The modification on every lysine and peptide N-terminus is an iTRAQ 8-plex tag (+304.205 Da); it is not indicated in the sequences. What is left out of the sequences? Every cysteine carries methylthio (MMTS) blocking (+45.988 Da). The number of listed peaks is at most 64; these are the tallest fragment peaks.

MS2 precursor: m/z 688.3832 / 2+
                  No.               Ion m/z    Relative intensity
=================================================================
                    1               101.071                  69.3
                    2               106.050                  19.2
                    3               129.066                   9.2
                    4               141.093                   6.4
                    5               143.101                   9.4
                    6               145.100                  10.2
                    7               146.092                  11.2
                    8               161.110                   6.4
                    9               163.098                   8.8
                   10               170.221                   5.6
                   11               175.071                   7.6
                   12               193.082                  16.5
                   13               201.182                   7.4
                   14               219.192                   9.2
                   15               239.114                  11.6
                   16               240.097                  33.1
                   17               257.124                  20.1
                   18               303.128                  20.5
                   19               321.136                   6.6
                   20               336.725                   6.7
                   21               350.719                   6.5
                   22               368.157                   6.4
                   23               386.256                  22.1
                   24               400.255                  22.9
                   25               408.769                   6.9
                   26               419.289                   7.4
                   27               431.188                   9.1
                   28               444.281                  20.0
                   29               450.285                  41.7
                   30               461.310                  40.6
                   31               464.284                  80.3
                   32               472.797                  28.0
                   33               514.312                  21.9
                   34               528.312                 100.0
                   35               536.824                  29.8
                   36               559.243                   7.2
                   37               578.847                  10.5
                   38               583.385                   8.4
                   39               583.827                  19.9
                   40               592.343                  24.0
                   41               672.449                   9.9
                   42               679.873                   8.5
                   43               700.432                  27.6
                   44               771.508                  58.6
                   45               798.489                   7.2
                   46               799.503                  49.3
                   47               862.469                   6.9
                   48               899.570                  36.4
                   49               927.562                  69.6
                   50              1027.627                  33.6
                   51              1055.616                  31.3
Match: RPAAVQQQSS 0.99
Monoisotopic mass: 1374.7522 Da | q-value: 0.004 | Order not shown by the fragments: P2-A4
Peak identities:
imm(Q): 101.071
y(1): 106.050
y(2)-H2O: 175.071
y(2): 193.082
QQ internal: 257.124
y(3)-H2O: 303.128
y(3): 321.136
b(5)²⁺: 400.255
y(4)-H2O: 431.188
b(1): 461.310
b(6)²⁺: 464.284
b(7)²⁺: 528.312
y(5)-H2O: 559.243
b(8)-NH3²⁺: 583.827
b(8)²⁺: 592.343
p-NH3²⁺: 679.873
b(4): 700.432
a(5): 771.508
b(5): 799.503
a(6): 899.570
b(6): 927.562
a(7): 1027.627
b(7): 1055.616

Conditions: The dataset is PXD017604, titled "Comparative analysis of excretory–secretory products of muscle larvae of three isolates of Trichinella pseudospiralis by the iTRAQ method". Organism: Trichinella pseudospiralis. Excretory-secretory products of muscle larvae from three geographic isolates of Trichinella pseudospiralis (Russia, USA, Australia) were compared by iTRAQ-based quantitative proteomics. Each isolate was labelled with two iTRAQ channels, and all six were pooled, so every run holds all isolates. ES proteins digested enzymatically, labelled with iTRAQ (113/117 USA, 114/118 AUS, 115/119 RUS), pooled and fractionated; LC-MS/MS on Q Exactive. Recorded for this sample: material: excretory-secretory products of muscle larvae; time: muscle larva stage; isolates mixed: USA, Australia, Russia (2 channels each). For digestion, trypsin was used. Source instrument: Q Exactive.